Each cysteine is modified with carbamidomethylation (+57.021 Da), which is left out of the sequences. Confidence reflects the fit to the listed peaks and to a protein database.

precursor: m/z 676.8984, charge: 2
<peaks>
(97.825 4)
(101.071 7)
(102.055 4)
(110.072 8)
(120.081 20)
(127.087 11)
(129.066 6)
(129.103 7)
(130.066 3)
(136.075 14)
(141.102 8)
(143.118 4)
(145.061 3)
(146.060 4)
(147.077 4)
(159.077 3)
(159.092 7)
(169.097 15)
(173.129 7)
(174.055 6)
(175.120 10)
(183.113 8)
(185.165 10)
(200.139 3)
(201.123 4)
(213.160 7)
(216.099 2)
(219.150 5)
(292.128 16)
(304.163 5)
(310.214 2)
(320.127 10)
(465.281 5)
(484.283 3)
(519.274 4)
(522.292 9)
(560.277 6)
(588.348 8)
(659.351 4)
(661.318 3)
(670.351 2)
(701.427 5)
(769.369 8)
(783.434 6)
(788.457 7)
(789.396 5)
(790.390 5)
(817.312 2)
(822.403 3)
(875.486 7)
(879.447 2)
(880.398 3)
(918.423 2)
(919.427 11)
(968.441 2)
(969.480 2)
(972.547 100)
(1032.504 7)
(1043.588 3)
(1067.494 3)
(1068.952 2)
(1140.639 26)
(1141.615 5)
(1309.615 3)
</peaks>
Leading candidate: VLPAPSSLSLAAAR
ID confidence: 0.99
Other candidates: none in contention
Modified residues: none
Monoisotopic mass: 1351.7823 Da
Mass error: -0.1 ppm
Matched intensity: 49%
Cleavages seen: 8 of 13
Protein's organism: Pseudomonas aeruginosa
Peak annotations:
m/z 141.102: internal-PA-CO
m/z 169.097: internal-PA
m/z 173.129: internal-SL-CO
m/z 175.120: y1
m/z 183.113: internal-SL-H2O
m/z 185.165: a2
m/z 201.123: internal-SL
m/z 213.160: b2
m/z 310.214: b3
m/z 484.283: y5-NH3
m/z 522.292: y11 2+
m/z 588.348: y6
m/z 701.427: y7
m/z 788.457: y8
m/z 875.486: y9
m/z 972.547: y10
m/z 1043.588: y11
m/z 1140.639: y12

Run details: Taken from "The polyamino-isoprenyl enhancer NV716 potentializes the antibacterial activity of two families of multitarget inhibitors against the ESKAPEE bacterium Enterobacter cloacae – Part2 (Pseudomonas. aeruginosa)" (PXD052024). The specimen is from Pseudomonas aeruginosa BWHPSA046. The sample: strain: PAO1; material: total cell lysate; extract: streptavidin enrichment of desthiobiotin-clicked proteins. Digestion protease: trypsin. For these measurements the instrument was Q Exactive Plus. Peaks come from MaxQuant's processed lists, in which most multiply charged fragments are given as 1+.